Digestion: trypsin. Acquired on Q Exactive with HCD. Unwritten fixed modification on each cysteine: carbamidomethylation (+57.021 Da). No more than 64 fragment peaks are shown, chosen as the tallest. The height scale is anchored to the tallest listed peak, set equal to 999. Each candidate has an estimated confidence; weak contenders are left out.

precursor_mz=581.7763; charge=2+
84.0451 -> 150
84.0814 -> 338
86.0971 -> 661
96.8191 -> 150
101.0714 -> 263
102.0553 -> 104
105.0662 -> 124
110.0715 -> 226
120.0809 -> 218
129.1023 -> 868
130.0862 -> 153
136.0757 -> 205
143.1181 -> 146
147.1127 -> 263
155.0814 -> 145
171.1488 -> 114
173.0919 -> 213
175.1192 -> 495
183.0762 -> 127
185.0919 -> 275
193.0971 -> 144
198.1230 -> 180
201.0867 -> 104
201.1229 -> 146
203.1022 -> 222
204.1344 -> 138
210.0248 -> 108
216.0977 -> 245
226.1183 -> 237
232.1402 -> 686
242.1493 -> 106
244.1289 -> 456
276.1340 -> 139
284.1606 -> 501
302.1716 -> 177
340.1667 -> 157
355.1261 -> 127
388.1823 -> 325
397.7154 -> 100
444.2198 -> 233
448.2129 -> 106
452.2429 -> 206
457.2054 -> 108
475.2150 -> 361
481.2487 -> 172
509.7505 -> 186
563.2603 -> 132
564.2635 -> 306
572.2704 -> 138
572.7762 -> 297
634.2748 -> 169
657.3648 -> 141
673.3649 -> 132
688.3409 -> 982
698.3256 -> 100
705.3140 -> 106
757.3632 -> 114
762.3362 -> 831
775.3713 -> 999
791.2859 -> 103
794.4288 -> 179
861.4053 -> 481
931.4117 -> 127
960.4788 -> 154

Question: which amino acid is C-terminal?
Arginine [R].

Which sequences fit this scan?
SGN(deam)KSPFPDGR
Probability: 0.99
Other candidates: none

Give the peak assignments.
175.1192 [y1], 232.1402 [y2], 444.2198 [y4], 688.3409 [y6], 775.3713 [y7], 509.7505 [y9^2], 388.1823 [b4], 475.2150 [b5], 572.2704 [b6], 931.4117 [b9], 757.3632 [y7-H2O], 457.2054 [b5-H2O], 572.7762 [precursor-H2O^2], 84.0814 [imm K-NH3], 120.0809 [imm F]

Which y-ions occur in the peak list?
y1, y2, y4, y6, y7 and y9.

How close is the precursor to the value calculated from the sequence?
Theoretical m/z = 581.7780, thus error = -2.9 ppm.

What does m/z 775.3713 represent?
mz=775.3713; ion=y7; description=the last 7 residues (SPFPDGR), charge 1+

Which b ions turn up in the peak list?
b4, b5, b6 and b9.